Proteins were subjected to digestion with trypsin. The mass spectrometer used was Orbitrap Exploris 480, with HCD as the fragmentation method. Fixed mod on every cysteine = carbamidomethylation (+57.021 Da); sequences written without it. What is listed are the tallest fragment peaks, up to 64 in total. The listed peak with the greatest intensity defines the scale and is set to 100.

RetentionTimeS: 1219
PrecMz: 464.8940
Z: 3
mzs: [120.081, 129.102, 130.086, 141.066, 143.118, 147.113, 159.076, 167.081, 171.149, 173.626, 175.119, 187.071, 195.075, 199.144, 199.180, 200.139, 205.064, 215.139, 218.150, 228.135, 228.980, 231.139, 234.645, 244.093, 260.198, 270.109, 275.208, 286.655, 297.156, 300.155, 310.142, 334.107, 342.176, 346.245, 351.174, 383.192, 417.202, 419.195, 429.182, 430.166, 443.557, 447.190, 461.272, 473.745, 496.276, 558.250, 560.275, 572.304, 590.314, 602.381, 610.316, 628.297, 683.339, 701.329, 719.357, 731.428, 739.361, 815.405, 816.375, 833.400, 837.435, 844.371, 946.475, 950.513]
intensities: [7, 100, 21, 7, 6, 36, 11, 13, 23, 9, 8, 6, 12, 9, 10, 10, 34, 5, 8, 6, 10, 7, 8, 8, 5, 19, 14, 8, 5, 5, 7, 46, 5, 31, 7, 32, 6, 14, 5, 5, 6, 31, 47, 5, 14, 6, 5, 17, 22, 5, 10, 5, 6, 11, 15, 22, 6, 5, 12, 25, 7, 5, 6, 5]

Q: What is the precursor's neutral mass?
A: (m/z − 1.00728) × 3 = 1391.660 Da.

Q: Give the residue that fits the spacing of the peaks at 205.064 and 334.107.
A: Measured gap 129.043 versus residue mass 129.043: a match to glutamate (E).

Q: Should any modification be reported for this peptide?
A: Yes. Reportable: oxidation on M1.

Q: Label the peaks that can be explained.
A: 147.11: y1; 275.21: y2; 346.25: y3; 173.63: y3^2; 461.27: y4; 231.14: y4^2; 590.31: y5; 719.36: y6; 833.40: y7; 417.20: y7^2; 946.48: y8; 473.75: y8^2; 205.06: b2; 334.11: b3; 447.19: b4; 560.28: b5; 129.10: y1-18; 130.09: y1-17; 572.30: y5-18; 286.66: y5-18^2; 351.17: y6-18^2; 816.38: y7-17; 141.07: b2-64; 270.11: b3-64; 383.19: b4-64; 429.18: b4-18; 496.28: b5-64; 610.32: b6-64; 739.36: b7-64; 419.20: a4; 159.08: GE-28 internal; 187.07: GE internal; 200.14: AK internal; 228.14: IN internal; 244.09: NE internal; 300.16: GEI internal

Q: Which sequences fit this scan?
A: {"M[+15.9949]GEIINEEDAKK": 0.99}

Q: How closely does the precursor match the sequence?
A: Computed m/z 464.8940, giving -0.1 ppm error.

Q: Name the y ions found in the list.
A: y1, y2, y3, y4, y5, y6, y7 and y8.

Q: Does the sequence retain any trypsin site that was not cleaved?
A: 1: after K11.

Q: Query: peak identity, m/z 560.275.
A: For m/z 560.275, the assignment is b5: the first 5 residues (MGEII), charge 1+.